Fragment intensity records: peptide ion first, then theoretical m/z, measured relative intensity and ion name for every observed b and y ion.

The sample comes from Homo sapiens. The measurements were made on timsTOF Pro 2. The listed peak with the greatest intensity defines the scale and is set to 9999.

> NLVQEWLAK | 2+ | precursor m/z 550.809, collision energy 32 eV
218.15   1167 y2
228.13   3652 b2
327.20   2131 b3
331.23   2668 y3
455.26   537 b4
517.31   4448 y4
584.30   630 b5
646.36   5219 y5
770.38   926 b6
774.41   8842 y6
873.48   9999 y7
883.47   658 b7
954.50   843 b8
986.57   1584 y8

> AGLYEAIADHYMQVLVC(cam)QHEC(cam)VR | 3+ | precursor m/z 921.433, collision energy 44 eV
494.71   9760 y7(2+)
563.26   2754 y4
718.38   6586 b7
887.95   9999 b16(2+)
904.44   2873 b9
988.41   4492 y7
1022.96   5927 y16(2+)
1079.50   7245 y17(2+)
1115.02   5986 y18(2+)
1179.54   3413 y19(2+)
1200.56   3112 y9
1299.63   5390 y10

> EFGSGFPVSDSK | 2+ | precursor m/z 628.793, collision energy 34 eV
436.20   5527 y4
632.32   9999 y6
779.39   2968 y7
821.38   2512 b8
836.41   2922 y8
923.45   5571 y9
980.47   5385 y10

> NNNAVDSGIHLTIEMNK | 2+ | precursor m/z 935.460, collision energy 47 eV
343.14   9301 b3
392.20   7441 y3
414.17   8915 b4
521.24   3877 y4
715.30   7133 b7
735.37   5737 y6
772.32   9999 b8
848.45   8373 y7
985.51   8373 y8
1022.47   698 b10
1135.55   4729 b11

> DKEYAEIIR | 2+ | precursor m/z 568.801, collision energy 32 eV
288.20   1996 y2
373.17   759 b3
401.29   1238 y3
530.33   2235 y4
601.37   9999 y5
607.27   1776 b5
764.43   3833 y6
849.40   1338 b7
893.47   6308 y7

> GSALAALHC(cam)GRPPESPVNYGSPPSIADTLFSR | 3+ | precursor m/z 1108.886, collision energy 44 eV
547.78   9921 b11(2+)
584.34   5917 b7
602.32   9999 y11(2+)
623.35   6879 y5
752.87   8241 b15(2+)
809.42   3200 y7
1061.51   9438 b21(2+)
1094.55   6557 b11
1116.05   5761 y21(2+)
1203.64   1760 y11
1302.63   7358 y24(2+)

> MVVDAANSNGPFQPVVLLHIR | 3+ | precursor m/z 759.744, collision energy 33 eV
375.75   8813 y6(2+)
473.81   7377 y8(2+)
750.50   6039 y6
788.95   8959 y14(2+)
849.57   5395 y7
881.49   4753 y16(2+)
946.62   3415 y8
959.43   3564 b10
974.52   3862 y18(2+)
1024.06   9999 y19(2+)